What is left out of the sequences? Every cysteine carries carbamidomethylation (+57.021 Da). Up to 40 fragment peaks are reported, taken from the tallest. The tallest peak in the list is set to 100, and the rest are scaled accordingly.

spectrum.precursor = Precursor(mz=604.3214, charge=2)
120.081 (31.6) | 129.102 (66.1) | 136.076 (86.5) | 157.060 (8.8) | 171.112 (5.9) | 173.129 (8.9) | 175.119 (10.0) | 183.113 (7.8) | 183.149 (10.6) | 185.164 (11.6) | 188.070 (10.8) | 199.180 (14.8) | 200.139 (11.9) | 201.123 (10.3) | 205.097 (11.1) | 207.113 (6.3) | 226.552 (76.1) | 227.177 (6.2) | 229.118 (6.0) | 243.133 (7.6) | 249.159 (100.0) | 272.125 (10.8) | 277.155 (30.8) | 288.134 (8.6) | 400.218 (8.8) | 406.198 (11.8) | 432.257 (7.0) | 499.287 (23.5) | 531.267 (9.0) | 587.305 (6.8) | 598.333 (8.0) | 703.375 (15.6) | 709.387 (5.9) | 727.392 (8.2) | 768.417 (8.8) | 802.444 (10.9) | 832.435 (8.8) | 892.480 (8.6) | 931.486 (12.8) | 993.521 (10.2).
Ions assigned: 205.10 is y1 +W, 432.26 is y3 +KV, 703.38 is y6 +DGV, 802.44 is y7 +V, 931.49 is y8 +E, 277.16 is b2 +YI, 406.20 is b3 +E, 249.16 is a2, 272.13 is VDG internal, 400.22 is DGVK internal, 136.08 is Imm-Y
Hits:
  YIEVDGVKVW (high, 99%)
Theoretical neutral mass: 1206.6285 Da
Bond coverage: 5 of 9
Protein match: Band 7 domain-containing protein (CBS1_01350, A0ABX5QQV8)
Position in protein: 32-41
Measured neutral mass: 1206.628 Da
Order not shown by the fragments: Y1-I2, D5-V7, K8-V9

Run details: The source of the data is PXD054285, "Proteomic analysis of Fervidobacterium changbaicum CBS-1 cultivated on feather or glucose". Source organism: Fervidobacterium changbaicum. Recorded for this sample: strain: CBS-1; genome: CP026721. Digestion was done with trypsin. Tandem mass spectra were obtained on Orbitrap Exploris 480.